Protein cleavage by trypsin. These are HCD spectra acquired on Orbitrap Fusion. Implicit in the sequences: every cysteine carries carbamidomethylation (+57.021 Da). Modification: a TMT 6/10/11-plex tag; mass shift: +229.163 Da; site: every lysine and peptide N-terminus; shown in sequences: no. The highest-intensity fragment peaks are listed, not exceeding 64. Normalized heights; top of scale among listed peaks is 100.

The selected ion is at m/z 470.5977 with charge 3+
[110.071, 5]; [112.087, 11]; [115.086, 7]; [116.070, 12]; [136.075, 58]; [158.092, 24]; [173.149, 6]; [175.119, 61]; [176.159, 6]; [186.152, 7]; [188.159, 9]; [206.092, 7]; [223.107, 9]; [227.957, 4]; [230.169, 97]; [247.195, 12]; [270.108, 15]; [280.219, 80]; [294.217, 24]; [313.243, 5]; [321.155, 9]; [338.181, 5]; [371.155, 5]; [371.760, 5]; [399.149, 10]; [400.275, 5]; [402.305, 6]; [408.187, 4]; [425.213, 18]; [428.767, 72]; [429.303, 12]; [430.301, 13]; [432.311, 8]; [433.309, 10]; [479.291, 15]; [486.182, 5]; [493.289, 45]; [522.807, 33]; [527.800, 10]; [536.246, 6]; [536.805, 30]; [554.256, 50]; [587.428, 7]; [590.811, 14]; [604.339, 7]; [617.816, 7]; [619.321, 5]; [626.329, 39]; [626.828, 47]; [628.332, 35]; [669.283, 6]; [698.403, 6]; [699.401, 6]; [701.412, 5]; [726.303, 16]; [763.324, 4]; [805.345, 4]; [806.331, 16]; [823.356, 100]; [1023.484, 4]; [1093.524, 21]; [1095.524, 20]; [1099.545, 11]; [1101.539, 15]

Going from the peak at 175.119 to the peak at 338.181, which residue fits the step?
That is a gap of 163.062, so it matches tyrosine (Y) (residue mass 163.063).

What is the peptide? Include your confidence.
KPGDESYR (99%)

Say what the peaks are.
{"112.087": "imm. R-NH3", "136.075": "imm. Y", "158.092": "y_1-NH3", "175.119": "y_1", "230.169": "tag ion", "270.108": "int(PGD)", "294.217": "b_1++", "321.155": "y_2-NH3", "338.181": "y_2", "399.149": "int(PGDE)", "408.187": "y_3-NH3", "425.213": "y_3", "428.767": "b_4++", "486.182": "int(PGDES)", "493.289": "b_5++", "527.800": "b_6-H2O++", "536.246": "y_4-H2O", "536.805": "b_6++", "554.256": "y_4", "587.428": "b_1", "669.283": "y_5", "726.303": "y_6", "805.345": "y_7-H2O", "806.331": "y_7-NH3", "823.356": "y_7"}